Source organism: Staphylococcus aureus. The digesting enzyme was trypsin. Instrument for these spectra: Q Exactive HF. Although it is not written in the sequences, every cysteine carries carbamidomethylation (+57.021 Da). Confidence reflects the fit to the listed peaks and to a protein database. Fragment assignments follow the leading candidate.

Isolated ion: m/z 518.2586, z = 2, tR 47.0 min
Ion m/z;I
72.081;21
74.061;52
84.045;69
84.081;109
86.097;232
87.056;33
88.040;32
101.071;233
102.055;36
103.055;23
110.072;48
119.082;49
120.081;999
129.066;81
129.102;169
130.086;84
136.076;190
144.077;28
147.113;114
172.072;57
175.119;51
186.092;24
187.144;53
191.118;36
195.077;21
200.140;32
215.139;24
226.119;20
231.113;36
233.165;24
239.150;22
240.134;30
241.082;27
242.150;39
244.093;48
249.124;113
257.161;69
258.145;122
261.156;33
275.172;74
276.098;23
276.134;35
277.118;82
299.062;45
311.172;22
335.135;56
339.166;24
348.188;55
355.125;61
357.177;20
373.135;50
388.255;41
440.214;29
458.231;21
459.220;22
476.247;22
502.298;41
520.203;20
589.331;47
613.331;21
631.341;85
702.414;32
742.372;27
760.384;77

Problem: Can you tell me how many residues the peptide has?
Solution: 9 amino acid residues.

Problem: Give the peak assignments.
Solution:
84.045 → immonium E-H2O
84.081 → immonium K-NH3
86.097 → immonium L/I
87.056 → immonium N
101.071 → a2+
102.055 → immonium E
120.081 → immonium F
129.066 → b2+
129.102 → y1-H2O+
130.086 → y1-NH3+
147.113 → y1+
242.150 → internal-IQ
244.093 → internal-EN
249.124 → internal-FE-CO
257.161 → y2-H2O+
258.145 → y2-NH3+
275.172 → y2+
276.134 → b3+
277.118 → internal-FE
339.166 → internal-ENI-H2O
355.125 → internal-EEN-H2O
357.177 → internal-ENI
373.135 → internal-EEN
388.255 → y3+
502.298 → y4+
520.203 → internal-FEEN
613.331 → y5-H2O+
631.341 → y5+
742.372 → y6-H2O+
760.384 → y6+

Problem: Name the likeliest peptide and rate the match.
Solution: GAFEENIQK (almost certain, 99%)
Another precursor seems to contribute: NGYILQSNK (2+), giving b2+ 172.072, y2+ 261.156, b3+ 335.135, y3+ 348.188, y4+ 476.247, y5+ 589.331, y6+ 702.414